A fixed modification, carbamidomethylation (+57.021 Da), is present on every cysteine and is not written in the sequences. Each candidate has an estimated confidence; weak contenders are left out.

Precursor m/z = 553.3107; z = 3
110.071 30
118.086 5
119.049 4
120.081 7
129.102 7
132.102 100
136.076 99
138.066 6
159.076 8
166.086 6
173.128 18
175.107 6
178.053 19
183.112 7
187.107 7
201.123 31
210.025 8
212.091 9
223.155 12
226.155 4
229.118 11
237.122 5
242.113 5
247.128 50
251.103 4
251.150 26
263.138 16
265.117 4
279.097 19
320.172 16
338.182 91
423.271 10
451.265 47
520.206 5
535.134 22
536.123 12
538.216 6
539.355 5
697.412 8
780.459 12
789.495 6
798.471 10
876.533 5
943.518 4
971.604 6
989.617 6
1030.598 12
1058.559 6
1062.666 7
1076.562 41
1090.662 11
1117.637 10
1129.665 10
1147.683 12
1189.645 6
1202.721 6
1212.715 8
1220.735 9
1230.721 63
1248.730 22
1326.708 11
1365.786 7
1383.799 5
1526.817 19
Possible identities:
#1 SLHLPKLSITGTYDL | 99%
Chemical formula: C76H124N18O23 | Precursor mass error: +1.0 ppm | Matched intensity: 73% | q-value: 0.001 | Organism: Homo sapiens
Annotation: 132.102 (y1) | 136.076 (imm(Y)) | 338.182 (b3) | 1230.721 (b12-H2O) | 247.128 (y2) | 451.265 (b4) | 201.123 (b2) | 110.071 (imm(H)) | 251.150 (int(LH)) | 1248.730 (b12) | 279.097 (int(YD)) | 1526.817 (b14) | 173.128 (a2) | 320.172 (b3-H2O) | 1147.683 (b11) | 223.155 (int(LH-CO)) | 1090.662 (b10) | 229.118 (y2-H2O) | 423.271 (a4) | 1129.665 (b11-H2O) | 1220.735 (a12) | 159.076 (int(TG)) | 1062.666 (a10) | 183.112 (b2-H2O) | 989.617 (b9) | 1189.645 (y11-H2O) | 789.495 (b7) | 971.604 (b9-H2O) | 237.122 (int(TY-CO)) | 539.355 (int(PKLSI)) | 876.533 (b8) | 251.103 (int(YD-CO)) | 265.117 (int(TY)) | 226.155 (int(PK))

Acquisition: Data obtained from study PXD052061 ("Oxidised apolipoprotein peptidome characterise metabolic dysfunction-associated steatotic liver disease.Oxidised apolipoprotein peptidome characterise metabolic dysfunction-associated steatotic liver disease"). The sample was taken from Homo sapiens. Recorded for this sample: material: serum. Data were acquired on peptides that had not been treated with a protease. MS instrument: Q Exactive.